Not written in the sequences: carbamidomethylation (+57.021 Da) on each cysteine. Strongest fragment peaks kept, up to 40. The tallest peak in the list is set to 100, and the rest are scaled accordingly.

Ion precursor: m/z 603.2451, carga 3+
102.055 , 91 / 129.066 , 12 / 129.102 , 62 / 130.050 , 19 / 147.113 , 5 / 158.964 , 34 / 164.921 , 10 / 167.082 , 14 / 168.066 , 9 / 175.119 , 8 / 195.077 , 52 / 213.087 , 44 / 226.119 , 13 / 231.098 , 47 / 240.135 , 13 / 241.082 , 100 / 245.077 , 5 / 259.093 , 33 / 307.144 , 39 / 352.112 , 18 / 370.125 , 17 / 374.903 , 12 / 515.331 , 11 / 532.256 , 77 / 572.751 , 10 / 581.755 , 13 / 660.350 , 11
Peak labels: a(1) at 102.055; y(1)-H2O at 129.102; y(1) at 147.113; internal PQ at 226.119; a(2) at 231.098; b(2)-H2O at 241.082; internal ED at 245.077; b(2) at 259.093; y(2) at 307.144; b(3)-H2O at 370.125; y(4) at 532.256; y(9)-H2O++ at 572.751; y(9)++ at 581.755; y(5) at 660.350
Proposed peptides:
* EEEEEEEDEKPQCK, highly likely, 90%
PTMs: only the fixed ones | Formula: C71H110N18O35S | Theoretical neutral mass: 1806.7102 Da | Bond coverage: 6 of 13 | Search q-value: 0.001 | Measured neutral mass: 1806.713 Da | Peptide ends: one end was not made by the enzyme

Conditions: The protease here was trypsin.